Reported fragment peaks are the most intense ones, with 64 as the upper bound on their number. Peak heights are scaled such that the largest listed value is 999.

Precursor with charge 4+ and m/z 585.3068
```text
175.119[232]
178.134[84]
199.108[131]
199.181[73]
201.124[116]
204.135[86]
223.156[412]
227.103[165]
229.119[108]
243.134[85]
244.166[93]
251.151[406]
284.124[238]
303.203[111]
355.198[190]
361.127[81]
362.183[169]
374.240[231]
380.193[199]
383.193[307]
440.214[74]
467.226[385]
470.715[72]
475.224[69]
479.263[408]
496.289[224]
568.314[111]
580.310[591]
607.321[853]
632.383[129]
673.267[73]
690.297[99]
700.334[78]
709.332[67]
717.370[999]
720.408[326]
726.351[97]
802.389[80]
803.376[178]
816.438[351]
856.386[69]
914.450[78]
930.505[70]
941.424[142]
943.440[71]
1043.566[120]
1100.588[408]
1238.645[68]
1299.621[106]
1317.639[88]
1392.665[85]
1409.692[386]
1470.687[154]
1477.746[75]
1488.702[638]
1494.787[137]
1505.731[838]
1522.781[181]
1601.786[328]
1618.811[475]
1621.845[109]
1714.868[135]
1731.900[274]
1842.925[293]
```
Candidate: HIEVQLLGD(-h2o)NHGNIVHLYER (prob. 0.85)
Calculated monoisotopic mass: 2337.1978 Da; Error: +0.1 ppm; Intensity explained: 71%; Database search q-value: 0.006; Taxon: Sordaria macrospora
Fragment assignments: 175.119 y1, 201.124 internal-EV-CO, 223.156 a2, 229.119 internal-EV, 243.134 internal-IE, 251.151 b2, 362.183 b3-H2O, 380.193 b3, 467.226 y3, 479.263 b4, 580.310 y4, 607.321 b5, 717.370 y5, 720.408 b6, 816.438 y6, 1043.566 y8, 1100.588 y9, 1392.665 b13-NH3, 1409.692 b13, 1488.702 y13-NH3, 1494.787 a14, 1505.731 y13, 1522.781 b14, 1601.786 y14-NH3, 1618.811 y14, 1621.845 b15, 1714.868 y15-NH3, 1731.900 y15, 1842.925 y16-NH3

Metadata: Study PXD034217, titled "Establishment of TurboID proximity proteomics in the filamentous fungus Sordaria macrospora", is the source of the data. The sample is from Sordaria macrospora. The sample: material: mycelium; medium: Sordaria Westergaard's medium with 50 nM biotin and 40 mg/L arginine; time: 4 days growth; treatment: biotin boost 10 µM, 30 min; extract: biotin affinity purification (Strep-Tactin). The proteins underwent trypsin digestion. The peptides were measured on Q Exactive HF. Fragments with a clear isotope pattern were recalculated as singly charged ions.